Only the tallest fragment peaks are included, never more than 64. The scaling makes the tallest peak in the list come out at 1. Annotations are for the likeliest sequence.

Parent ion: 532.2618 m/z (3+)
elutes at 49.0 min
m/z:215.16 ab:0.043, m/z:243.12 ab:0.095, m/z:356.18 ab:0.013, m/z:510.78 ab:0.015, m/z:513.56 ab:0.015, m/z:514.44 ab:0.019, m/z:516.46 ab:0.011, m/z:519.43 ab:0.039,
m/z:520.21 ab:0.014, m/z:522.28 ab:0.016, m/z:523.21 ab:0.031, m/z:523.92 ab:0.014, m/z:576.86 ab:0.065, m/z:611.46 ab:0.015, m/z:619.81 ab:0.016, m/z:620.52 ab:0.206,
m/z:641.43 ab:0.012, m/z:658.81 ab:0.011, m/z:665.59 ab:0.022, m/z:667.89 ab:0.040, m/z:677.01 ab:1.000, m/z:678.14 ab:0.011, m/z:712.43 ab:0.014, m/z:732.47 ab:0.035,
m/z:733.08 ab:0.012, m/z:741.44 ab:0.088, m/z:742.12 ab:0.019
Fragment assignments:
ion	m/z
y(10)^2	576.86
b(4)	243.12
y(12)-H2O^2	667.89
y(12)^2 or y(5)	677.01
Peptide candidates:
1) AGGGVTAYAGLMFSHR - more likely than not
Measured neutral mass: 1593.764 Da

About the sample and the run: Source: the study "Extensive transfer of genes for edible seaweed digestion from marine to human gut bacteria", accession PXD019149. Species: Bacteroides thetaiotaomicron. Protein cleavage by trypsin. Mass spectrometer LTQ Orbitrap Classic, fragmentation CID. The fragment scans are low resolution (about ±0.5 m/z).